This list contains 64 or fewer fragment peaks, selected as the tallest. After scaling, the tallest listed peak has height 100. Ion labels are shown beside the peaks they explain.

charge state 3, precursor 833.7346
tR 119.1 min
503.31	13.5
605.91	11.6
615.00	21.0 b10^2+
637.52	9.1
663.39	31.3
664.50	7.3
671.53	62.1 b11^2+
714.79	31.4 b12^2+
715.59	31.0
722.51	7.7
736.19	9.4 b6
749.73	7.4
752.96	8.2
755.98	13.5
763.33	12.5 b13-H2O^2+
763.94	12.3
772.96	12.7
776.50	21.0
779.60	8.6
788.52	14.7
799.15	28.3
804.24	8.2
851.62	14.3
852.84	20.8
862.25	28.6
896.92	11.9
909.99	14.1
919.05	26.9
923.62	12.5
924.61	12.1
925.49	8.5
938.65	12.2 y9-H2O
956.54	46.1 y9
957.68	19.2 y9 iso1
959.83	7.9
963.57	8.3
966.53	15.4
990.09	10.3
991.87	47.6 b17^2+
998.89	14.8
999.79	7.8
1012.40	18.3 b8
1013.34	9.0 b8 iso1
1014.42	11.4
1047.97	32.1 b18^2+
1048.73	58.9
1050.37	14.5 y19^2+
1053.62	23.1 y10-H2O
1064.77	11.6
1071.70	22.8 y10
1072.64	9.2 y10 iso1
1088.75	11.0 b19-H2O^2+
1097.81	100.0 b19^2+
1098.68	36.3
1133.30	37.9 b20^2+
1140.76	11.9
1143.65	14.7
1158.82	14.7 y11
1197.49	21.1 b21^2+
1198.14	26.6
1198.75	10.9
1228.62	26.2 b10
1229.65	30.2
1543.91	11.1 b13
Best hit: (fo)-SWVPHTFESELSDPVELLVAES - weak, 50%; alternatively S(fo)WVPHTFESELSDPVELLVAES - very weak, 20%; alternatively SWVPHT(fo)FESELSDPVELLVAES - very weak, 5%; alternatively anything else - very weak, 25%
These differ only in where the modification sits.
Observed mass: 2498.182 Da

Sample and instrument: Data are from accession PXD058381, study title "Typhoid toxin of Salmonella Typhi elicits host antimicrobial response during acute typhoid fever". Source organism: Homo sapiens. Plasma immunodepleted of 14 abundant proteins (MARS-14), acetone precipitated, S-Trap trypsin digestion; nanoLC (125 min gradient, C18) on Orbitrap Elite, label-free quantification with MaxQuant. Sample details: material: blood plasma, immunodepleted of 14 abundant proteins. For digestion, trypsin was used. The spectra come from LTQ Orbitrap Elite, and fragmentation was by CID. Expect fragment mass errors of up to 0.5 m/z.